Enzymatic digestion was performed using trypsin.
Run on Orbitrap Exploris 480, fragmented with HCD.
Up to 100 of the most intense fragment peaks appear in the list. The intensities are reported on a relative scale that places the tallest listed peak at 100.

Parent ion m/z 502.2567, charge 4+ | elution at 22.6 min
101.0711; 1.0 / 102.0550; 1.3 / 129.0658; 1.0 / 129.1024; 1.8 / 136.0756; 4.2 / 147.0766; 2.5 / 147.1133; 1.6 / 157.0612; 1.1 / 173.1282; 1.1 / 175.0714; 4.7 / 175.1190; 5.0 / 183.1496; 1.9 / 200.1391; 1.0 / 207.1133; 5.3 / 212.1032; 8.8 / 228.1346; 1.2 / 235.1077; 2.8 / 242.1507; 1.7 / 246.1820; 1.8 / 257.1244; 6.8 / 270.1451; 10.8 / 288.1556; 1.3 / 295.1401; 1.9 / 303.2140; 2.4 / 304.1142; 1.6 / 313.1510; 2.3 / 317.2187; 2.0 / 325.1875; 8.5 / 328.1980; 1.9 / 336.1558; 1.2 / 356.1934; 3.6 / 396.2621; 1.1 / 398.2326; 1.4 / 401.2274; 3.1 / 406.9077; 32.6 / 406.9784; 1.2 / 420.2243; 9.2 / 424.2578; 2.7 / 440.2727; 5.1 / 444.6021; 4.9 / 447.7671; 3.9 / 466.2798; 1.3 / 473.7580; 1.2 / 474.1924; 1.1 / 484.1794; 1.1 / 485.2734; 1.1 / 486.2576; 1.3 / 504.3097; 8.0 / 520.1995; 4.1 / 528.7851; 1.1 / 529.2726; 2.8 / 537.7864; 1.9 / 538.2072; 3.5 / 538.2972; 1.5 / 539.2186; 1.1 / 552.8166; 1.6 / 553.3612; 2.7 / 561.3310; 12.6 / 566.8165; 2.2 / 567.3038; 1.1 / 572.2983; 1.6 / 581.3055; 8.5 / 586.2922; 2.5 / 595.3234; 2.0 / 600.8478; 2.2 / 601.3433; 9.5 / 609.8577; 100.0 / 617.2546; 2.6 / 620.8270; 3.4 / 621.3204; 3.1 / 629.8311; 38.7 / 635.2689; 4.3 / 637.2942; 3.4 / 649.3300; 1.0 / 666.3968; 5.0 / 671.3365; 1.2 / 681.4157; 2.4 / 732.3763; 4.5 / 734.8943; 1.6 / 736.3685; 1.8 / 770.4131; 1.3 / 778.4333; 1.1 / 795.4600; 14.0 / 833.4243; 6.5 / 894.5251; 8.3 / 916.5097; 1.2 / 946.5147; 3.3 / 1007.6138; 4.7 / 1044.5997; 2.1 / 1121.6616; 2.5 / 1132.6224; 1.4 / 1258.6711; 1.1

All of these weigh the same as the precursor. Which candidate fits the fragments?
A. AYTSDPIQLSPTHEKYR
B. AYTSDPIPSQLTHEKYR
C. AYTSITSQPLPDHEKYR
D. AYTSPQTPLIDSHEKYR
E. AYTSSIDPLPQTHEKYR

B.

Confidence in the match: 99%
Annotation: 175.1190 [y1] | 466.2798 [y3] | 595.3234 [y4] | 732.3763 [y5] | 833.4243 [y6] | 946.5147 [y7] | 473.7580 [y7++] | 537.7864 [y8++] | 581.3055 [y9++] | 1258.6711 [y10] | 629.8311 [y10++] | 420.2243 [y10+++] | 734.8943 [y12++] | 235.1077 [b2] | 336.1558 [b3] | 538.2072 [b5] | 635.2689 [b6] | 528.7851 [y8-H2O++] | 529.2726 [y8-NH3++] | 572.2983 [y9-H2O++] | 620.8270 [y10-H2O++] | 621.3204 [y10-NH3++] | 520.1995 [b5-H2O] | 617.2546 [b6-H2O] | 207.1133 [a2] | 295.1401 [internal PSQ-H2O] | 304.1142 [internal TSD] | 313.1510 [internal PSQ] | 101.0711 [immonium Q] | 102.0550 [immonium E] | 136.0756 [immonium Y]
Probable second peptide in the scan: SSIPNLVNQIHKR, charge 3, m/z 502.62; its peaks: 175.0714 [b2] | 288.1556 [b3] | 303.2140 [y2] | 440.2727 [y3] | 553.3612 [y4] | 681.4157 [y5] | 795.4600 [y6] | 894.5251 [y7] | 1007.6138 [y8] | 1121.6616 [y9]